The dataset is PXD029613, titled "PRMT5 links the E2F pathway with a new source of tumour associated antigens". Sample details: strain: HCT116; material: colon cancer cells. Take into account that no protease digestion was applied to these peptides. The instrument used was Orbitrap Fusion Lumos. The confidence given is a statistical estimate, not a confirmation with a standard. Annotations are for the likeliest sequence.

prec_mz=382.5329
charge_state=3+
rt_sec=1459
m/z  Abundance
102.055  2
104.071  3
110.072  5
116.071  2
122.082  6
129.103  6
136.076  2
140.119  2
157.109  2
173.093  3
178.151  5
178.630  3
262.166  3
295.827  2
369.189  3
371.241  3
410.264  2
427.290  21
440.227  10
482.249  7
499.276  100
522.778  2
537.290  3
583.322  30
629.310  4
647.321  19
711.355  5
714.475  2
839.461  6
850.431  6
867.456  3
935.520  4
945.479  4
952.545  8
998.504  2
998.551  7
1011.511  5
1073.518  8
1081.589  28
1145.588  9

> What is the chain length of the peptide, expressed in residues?
Number of residues: 9.

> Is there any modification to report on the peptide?
Yes. What should be reported: oxidation on M9.

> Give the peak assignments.
mz,ion
102.055,y1-CH4SO
157.109,b2^2+
369.189,int PDR
371.241,y3-CH4SO
440.227,int RADP
482.249,b4-NH3
499.276,b4
583.322,y5-CH4SO
629.310,y5-H2O
647.321,y5
711.355,b6
839.461,a7
850.431,b7-NH3
867.456,b7
1145.588,p

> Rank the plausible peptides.
#1 RRADPDRLM(ox) 0.99

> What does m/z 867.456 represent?
The signal at m/z 867.456 is annotated b7: the first 7 residues (RRADPDR), charge 1+.

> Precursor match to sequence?
With a calculated m/z of 382.5330, the error comes to -0.2 ppm.

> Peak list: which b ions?
b2, b4, b6 and b7.